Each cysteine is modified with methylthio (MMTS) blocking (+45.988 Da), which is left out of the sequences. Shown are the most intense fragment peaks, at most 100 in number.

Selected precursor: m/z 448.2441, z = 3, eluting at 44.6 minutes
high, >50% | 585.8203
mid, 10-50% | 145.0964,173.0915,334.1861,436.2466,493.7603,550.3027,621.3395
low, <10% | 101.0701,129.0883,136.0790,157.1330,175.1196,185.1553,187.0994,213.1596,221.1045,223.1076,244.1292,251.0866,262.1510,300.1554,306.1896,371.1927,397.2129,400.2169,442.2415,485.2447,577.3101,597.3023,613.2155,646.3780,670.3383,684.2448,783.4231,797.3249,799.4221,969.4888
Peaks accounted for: y1 +R = 175.12, y7++ = 436.25, y8++ +D = 493.76, y9++ +L = 550.30, y10++ +A = 585.82, y11++ +A = 621.34, b2 +TA = 173.09, b3 +A = 244.13, y5-NH3 = 670.34, y6-NH3 = 783.42, y8-NH3 = 969.49, y8-NH3++ = 485.24, y10-NH3++ = 577.31, a2 = 145.10, prec-H2O+++ = 442.24, internal-ALD = 300.16, internal-AALD = 371.19, Q immonium = 101.07
Matches: {"TAALDAINQNRR": 0.99}
Modifications: none
Error: -0.6 ppm
Intensity explained: 81%
Backbone bonds with an ion: 6 of 11
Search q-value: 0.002

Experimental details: Organism: Heligmosomoides polygyrus bakeri. Sample details: material: excretory-secretory products; time: L4 stage (6 days post infection). The proteins were cleaved with trypsin. Mass spectrometer used: LTQ Orbitrap Elite.